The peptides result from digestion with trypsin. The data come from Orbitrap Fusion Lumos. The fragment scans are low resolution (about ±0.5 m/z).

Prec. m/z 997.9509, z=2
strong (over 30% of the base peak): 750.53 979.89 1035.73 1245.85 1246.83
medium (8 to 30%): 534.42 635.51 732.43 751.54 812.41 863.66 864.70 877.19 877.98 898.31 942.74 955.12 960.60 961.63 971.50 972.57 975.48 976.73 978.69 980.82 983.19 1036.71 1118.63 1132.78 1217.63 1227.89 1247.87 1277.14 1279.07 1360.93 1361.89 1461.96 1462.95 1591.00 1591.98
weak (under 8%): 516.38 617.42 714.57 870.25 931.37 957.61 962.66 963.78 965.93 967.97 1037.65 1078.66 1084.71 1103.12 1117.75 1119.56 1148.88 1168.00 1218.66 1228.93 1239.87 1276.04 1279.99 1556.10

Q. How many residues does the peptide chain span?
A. The peptide is 18 residues long.

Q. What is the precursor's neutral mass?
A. The m/z less the proton mass (1.00728), all multiplied by 2, is 1993.887 Da.

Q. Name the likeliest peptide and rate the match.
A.
1) EAGFETDPLGDLDTETER 90%

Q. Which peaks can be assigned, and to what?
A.
863.66,y7
978.69,y8
1035.73,y9
1148.88,y10
1245.85,y11
898.31,y16^2+
960.60,b9
1132.78,b11
516.38,b5-H2O
617.42,b6-H2O
732.43,b7-H2O
942.74,b9-H2O
534.42,b5 or y4
635.51,b6 or y5
750.53,y6 or b7
1227.89,b12-H2O or y11-H2O
1360.93,y12 or b13
1461.96,y13 or b14
1591.00,y14 or b15
864.70,y7 M+1
1036.71,y9 M+1
1246.83,y11 M+1

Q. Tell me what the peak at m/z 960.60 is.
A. m/z 960.60, ion b9, the first 9 residues (EAGFETDPL), charge 1+.

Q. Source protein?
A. aspartate--tRNA ligase (SELMODRAFT_117697, D8SIH5), residues 375 to 392 (not unique: other genes encoding it, 2).

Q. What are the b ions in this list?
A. b9 and b11.